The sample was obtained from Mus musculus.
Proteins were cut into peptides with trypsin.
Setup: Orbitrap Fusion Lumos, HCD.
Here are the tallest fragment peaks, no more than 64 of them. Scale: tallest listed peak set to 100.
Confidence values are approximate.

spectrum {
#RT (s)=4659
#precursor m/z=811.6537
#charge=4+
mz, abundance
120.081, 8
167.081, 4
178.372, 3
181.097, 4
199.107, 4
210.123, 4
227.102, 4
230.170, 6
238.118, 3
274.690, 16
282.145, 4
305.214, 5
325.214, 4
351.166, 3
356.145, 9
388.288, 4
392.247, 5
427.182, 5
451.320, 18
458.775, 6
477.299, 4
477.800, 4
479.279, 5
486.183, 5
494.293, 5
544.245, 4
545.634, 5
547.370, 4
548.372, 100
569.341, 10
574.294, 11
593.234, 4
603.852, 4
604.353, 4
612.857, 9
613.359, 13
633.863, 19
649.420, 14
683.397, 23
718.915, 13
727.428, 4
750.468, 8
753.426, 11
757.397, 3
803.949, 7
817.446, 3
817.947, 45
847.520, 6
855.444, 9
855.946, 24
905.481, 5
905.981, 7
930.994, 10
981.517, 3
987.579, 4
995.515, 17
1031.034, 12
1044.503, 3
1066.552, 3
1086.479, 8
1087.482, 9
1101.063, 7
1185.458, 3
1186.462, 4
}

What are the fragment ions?
451.320: y_1 +K(+304.21)
548.372: y_2 +P
274.690: y_2^2+
649.420: y_3 +T
325.214: y_3^2+
750.468: y_4 +T
847.520: y_5 +P
392.247: b_1 +(+304.21)-S
479.279: b_2 +S
569.341: b_5^2+ +PK(+304.21)E
633.863: b_6^2+ +E
683.397: b_7^2+ +V
718.915: b_8^2+ +A
1044.503: b_13^2+
458.775: y_6-98^2+
987.579: y_7-98
494.293: y_7-98^2+
753.426: b_9-98^2+
817.947: b_10-98^2+
930.994: b_12-98^2+
995.515: b_13-98^2+
1031.034: b_14-98^2+
1066.552: b_15-98^2+
181.097: internal PT-18
199.107: internal PT
227.102: internal EP
356.145: internal EPE
427.182: internal PEEA
305.214: cleaved tag

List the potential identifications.
(+304.21)-SSPK(+304.21)EEVAS(+79.97)EPEEAAS(+79.97)PTTPK(+304.21)
How sure: 0.99

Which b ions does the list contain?
b1, b2, b5, b6, b7, b8 and b13.